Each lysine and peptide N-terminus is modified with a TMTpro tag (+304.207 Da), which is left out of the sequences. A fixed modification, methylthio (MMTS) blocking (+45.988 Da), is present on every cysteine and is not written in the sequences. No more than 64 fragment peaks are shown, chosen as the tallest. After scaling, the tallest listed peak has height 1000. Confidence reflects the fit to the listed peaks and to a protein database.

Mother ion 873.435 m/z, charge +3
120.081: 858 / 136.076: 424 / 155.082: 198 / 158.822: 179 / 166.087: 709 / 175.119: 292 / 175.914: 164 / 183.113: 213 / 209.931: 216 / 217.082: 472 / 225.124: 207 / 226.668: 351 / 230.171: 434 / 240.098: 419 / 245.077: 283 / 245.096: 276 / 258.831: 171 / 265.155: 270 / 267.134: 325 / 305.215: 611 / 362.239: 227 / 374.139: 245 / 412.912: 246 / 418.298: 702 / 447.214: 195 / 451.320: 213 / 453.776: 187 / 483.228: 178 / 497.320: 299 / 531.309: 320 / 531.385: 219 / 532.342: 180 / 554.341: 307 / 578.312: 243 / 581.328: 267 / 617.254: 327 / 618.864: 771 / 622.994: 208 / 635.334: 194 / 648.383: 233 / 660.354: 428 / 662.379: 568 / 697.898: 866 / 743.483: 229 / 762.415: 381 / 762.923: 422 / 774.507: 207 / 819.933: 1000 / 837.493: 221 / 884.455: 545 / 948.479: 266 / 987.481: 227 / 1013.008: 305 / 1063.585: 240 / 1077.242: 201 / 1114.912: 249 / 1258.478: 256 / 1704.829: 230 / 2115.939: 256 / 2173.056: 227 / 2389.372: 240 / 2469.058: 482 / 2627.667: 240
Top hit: KQQNESAEDEQELSEVF - firm
Monoisotopic mass: 2617.3005 Da | Share of listed intensity explained: 39% | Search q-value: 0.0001 | Protein: DNA-directed RNA polymerase II subunit RPB4 (POLR2D, O15514) | Position in protein: 45-61 | Species: Homo sapiens | Neutral mass: 2617.283 Da | Termini: one end was not made by the enzyme | Stretches of unproven order: K1-Q3, L13-E15
Annotation:
120.081: 858 (imm F) / 136.076: 424 (?) / 155.082: 198 (?) / 158.822: 179 (?) / 166.087: 709 (y1) / 175.119: 292 (?) / 175.914: 164 (?) / 183.113: 213 (?) / 209.931: 216 (?) / 217.082: 472 (?) / 225.124: 207 (?) / 226.668: 351 (?) / 230.171: 434 (?) / 240.098: 419 (?) / 245.077: 283 (?) / 245.096: 276 (?) / 258.831: 171 (?) / 265.155: 270 (y2) / 267.134: 325 (?) / 305.215: 611 (whole tag) / 362.239: 227 (?) / 374.139: 245 (?) / 412.912: 246 (?) / 418.298: 702 (?) / 447.214: 195 (?) / 451.320: 213 (?) / 453.776: 187 (?) / 483.228: 178 (?) / 497.320: 299 (b3 2+) / 531.309: 320 (?) / 531.385: 219 (?) / 532.342: 180 (?) / 554.341: 307 (b4 2+) / 578.312: 243 (?) / 581.328: 267 (?) / 617.254: 327 (?) / 618.864: 771 (b5 2+) / 622.994: 208 (?) / 635.334: 194 (?) / 648.383: 233 (?) / 660.354: 428 (?) / 662.379: 568 (b6 2+) / 697.898: 866 (b7 2+) / 743.483: 229 (?) / 762.415: 381 (b8 2+) / 762.923: 422 (b8 2+ M+1) / 774.507: 207 (?) / 819.933: 1000 (b9 2+) / 837.493: 221 (?) / 884.455: 545 (b10 2+) / 948.479: 266 (b11 2+) / 987.481: 227 (?) / 1013.008: 305 (b12 2+) / 1063.585: 240 (?) / 1077.242: 201 (?) / 1114.912: 249 (?) / 1258.478: 256 (?) / 1704.829: 230 (?) / 2115.939: 256 (?) / 2173.056: 227 (?) / 2389.372: 240 (?) / 2469.058: 482 (?) / 2627.667: 240 (?)

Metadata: Sample origin: Homo sapiens. Sample details: strain: LNCaP; material: nuclear lysate. Digestion enzyme: trypsin. Instrument and fragmentation method: Orbitrap Exploris 480, HCD.